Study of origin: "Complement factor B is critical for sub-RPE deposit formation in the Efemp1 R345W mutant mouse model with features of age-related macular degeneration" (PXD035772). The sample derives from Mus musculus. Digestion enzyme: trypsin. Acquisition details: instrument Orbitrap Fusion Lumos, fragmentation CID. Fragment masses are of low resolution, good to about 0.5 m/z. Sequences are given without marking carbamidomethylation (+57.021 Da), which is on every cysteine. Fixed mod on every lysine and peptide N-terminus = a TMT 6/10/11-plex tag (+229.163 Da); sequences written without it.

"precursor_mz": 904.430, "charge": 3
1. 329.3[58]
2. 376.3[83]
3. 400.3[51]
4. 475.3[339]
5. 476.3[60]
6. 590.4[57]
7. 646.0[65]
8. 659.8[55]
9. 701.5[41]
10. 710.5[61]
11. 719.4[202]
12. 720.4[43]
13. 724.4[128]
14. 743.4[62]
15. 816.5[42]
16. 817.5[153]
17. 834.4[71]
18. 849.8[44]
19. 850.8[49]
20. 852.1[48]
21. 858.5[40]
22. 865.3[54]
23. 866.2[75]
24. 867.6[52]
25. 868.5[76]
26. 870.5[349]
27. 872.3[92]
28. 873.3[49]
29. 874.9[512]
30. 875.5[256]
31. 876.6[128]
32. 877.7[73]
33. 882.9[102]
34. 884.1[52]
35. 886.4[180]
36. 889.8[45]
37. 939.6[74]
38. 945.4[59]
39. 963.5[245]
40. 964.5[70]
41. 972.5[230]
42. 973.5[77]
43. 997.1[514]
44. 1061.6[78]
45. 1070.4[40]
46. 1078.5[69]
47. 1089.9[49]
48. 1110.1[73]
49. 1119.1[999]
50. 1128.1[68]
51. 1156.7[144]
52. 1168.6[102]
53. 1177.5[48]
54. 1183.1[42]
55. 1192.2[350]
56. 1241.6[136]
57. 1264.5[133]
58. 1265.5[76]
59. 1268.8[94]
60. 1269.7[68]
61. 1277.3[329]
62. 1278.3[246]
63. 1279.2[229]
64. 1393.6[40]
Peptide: VAGGGTAGGDRW[Trp->Kynurenin]EGEDEDEDVK
Estimated probability: 0.85
Alternative assignments: something unlisted (confidence 0.15)
Modified residues: oxidation to kynurenine on W12 | Molecular formula: C106[13C]8H177N29[15N]2O45 | Calculated mass: 2710.2724 Da | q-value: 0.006 | Measured neutral mass: 2710.268 Da | Order not shown by the fragments: G4-A7, G8-D10, R11-W12, G14-E15
Annotation:
1. 329.3[58] b1
2. 376.3[83] y1
3. 400.3[51] b2
4. 475.3[339] y2
5. 476.3[60] y2 isotope
6. 590.4[57] y3
7. 646.0[65] ?
8. 659.8[55] b12²⁺
9. 701.5[41] ?
10. 710.5[61] ?
11. 719.4[202] y4
12. 720.4[43] y4 isotope
13. 724.4[128] b13²⁺
14. 743.4[62] b7
15. 816.5[42] y5-H2O
16. 817.5[153] b15²⁺
17. 834.4[71] y5
18. 849.8[44] ?
19. 850.8[49] ?
20. 852.1[48] ?
21. 858.5[40] ?
22. 865.3[54] ?
23. 866.2[75] ?
24. 867.6[52] ?
25. 868.5[76] ?
26. 870.5[349] y12²⁺
27. 872.3[92] ?
28. 873.3[49] ?
29. 874.9[512] b16²⁺
30. 875.5[256] ?
31. 876.6[128] ?
32. 877.7[73] ?
33. 882.9[102] ?
34. 884.1[52] ?
35. 886.4[180] ?
36. 889.8[45] ?
37. 939.6[74] b17²⁺
38. 945.4[59] y6-H2O
39. 963.5[245] y6
40. 964.5[70] y6 isotope
41. 972.5[230] b10
42. 973.5[77] b10 isotope
43. 997.1[514] b18²⁺
44. 1061.6[78] b19²⁺
45. 1070.4[40] ?
46. 1078.5[69] y7
47. 1089.9[49] ?
48. 1110.1[73] ?
49. 1119.1[999] b20²⁺
50. 1128.1[68] y19²⁺
51. 1156.7[144] y20²⁺
52. 1168.6[102] b21²⁺
53. 1177.5[48] ?
54. 1183.1[42] y21-H2O²⁺
55. 1192.2[350] y21²⁺
56. 1241.6[136] ?
57. 1264.5[133] y9
58. 1265.5[76] y9 isotope
59. 1268.8[94] ?
60. 1269.7[68] ?
61. 1277.3[329] ?
62. 1278.3[246] ?
63. 1279.2[229] ?
64. 1393.6[40] y10